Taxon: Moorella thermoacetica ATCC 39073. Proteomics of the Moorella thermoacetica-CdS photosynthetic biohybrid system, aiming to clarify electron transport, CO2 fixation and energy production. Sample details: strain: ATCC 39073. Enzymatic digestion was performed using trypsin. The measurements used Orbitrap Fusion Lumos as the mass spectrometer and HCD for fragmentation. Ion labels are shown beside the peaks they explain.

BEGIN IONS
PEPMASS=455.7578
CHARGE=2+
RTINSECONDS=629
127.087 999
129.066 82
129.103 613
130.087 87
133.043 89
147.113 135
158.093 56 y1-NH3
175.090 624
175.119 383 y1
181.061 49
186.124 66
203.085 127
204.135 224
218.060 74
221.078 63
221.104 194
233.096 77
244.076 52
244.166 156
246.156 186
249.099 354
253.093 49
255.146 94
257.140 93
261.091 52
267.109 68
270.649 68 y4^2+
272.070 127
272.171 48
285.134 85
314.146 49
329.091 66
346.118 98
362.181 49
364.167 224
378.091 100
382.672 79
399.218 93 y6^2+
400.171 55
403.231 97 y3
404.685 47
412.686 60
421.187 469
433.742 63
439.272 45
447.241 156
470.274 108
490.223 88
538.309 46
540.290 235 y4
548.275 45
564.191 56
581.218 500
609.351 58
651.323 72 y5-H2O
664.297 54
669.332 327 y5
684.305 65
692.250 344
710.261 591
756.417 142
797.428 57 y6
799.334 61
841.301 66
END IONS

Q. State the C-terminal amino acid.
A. Arginine (R).

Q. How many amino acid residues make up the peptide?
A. Residues: 7.

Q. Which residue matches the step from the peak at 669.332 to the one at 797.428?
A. The residue mass of lysine (K) is 128.095, which matches the gap of 128.096.

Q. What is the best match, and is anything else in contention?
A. LKEHIDR, very strong
Probably co-isolated: AMEC[+57.0215]GC[+57.0215]GK, charge 2, m/z 456.67; its peaks: y1 147.113, b2 203.085, y2 204.135, y3 364.167, y4 421.187, y5 581.218, y6 710.261, y7 841.301